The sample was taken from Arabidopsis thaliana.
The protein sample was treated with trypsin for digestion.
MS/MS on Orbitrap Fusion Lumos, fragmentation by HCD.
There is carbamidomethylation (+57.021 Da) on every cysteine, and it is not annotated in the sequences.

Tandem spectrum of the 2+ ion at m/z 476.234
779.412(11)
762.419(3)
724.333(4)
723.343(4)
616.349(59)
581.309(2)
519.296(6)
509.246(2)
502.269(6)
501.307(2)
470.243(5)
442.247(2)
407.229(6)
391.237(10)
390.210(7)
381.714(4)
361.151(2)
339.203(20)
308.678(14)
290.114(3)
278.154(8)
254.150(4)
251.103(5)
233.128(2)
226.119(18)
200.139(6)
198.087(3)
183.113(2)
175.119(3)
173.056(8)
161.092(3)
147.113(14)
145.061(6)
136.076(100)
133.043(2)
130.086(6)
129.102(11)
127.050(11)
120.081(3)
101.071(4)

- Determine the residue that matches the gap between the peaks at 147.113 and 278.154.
  That is a gap of 131.041, so it matches methionine (M) (residue mass 131.040).

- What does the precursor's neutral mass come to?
  (m/z − 1.00728) × 2 = 950.453 Da.

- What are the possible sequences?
  GDYPQIMK (confidence 0.99)

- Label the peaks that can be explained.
  101.071 = Imm-Q | 129.102 = y1-H2O+ | 130.086 = y1-NH3+ | 136.076 = Imm-Y | 145.061 = a2+ | 147.113 = y1+ | 173.056 = b2+ | 226.119 = internal PQ | 278.154 = y2+ | 308.678 = y5++ | 339.203 = internal PQI | 390.210 = y6++ | 391.237 = y3+ | 470.243 = internal PQIM | 502.269 = y4-NH3+ | 519.296 = y4+ | 616.349 = y5+ | 779.412 = y6+

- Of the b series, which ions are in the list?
  b2.

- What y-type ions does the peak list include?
  y1, y2, y3, y4, y5 and y6.

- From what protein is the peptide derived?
  Beta-glucosidase 21 (BGLU21, Q9C525), residues 309 to 316; it is shared, with other genes numbering 7.

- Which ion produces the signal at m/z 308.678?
  At m/z 308.678: y5++, corresponding to the last 5 residues (PQIMK), charge 2+.